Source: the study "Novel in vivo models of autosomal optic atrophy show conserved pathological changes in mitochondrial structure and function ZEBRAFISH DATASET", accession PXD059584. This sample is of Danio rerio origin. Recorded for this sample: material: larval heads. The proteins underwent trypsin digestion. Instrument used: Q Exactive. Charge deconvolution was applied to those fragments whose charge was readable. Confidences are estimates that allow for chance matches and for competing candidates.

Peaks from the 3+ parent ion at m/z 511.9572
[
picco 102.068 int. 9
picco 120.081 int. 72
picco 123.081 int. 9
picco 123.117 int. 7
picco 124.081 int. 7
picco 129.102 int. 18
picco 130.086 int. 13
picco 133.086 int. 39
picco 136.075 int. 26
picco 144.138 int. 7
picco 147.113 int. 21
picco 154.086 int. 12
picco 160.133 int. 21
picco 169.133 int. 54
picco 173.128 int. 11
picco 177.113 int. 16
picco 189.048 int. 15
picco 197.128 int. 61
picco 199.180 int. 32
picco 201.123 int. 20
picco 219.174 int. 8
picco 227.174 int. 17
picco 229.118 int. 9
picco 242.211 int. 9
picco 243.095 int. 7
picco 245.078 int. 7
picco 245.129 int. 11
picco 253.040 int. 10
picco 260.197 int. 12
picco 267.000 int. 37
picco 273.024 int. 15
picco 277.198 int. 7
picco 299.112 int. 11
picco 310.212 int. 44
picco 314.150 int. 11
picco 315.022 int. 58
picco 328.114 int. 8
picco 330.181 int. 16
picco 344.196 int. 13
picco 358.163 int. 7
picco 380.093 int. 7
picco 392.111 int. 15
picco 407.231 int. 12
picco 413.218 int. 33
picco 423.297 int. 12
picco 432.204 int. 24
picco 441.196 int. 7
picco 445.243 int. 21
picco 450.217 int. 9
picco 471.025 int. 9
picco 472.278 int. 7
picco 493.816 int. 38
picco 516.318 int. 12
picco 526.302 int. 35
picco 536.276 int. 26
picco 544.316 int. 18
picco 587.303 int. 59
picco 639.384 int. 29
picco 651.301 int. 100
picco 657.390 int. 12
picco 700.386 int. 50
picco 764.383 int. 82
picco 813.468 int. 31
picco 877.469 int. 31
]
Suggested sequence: LSFPVILIDEM[+15.9949]LK
Est. probability: 0.99
Other contenders: none
Precursor mass error: -1.7 ppm
Protein match: Calcium-transporting ATPase (atp2a1l, A0A2R8RK22)
Position in protein: 970-982
Species: Danio rerio
Explained peaks:
| m/z | ion |
|---|---|
| 120.081 | imm F |
| 129.102 | y1-H2O |
| 130.086 | y1-NH3 |
| 147.113 | y1 |
| 173.128 | a2 |
| 201.123 | b2 |
| 260.197 | y2 |
| 310.212 | internal PVI |
| 330.181 | b3-H2O |
| 344.196 | internal FPV |
| 358.163 | internal IDE |
| 392.111 | internal DEM[+15.9949] |
| 407.231 | y3 |
| 423.297 | internal PVIL |
| 445.243 | b4 |
| 472.278 | y4-CH4SO |
| 516.318 | a5 |
| 526.302 | b5-H2O |
| 536.276 | y4 |
| 544.316 | b5 |
| 587.303 | y5-CH4SO |
| 639.384 | b6-H2O |
| 651.301 | y5 |
| 657.390 | b6 |
| 700.386 | y6-CH4SO |
| 764.383 | y6 |
| 813.468 | y7-CH4SO |
| 877.469 | y7 |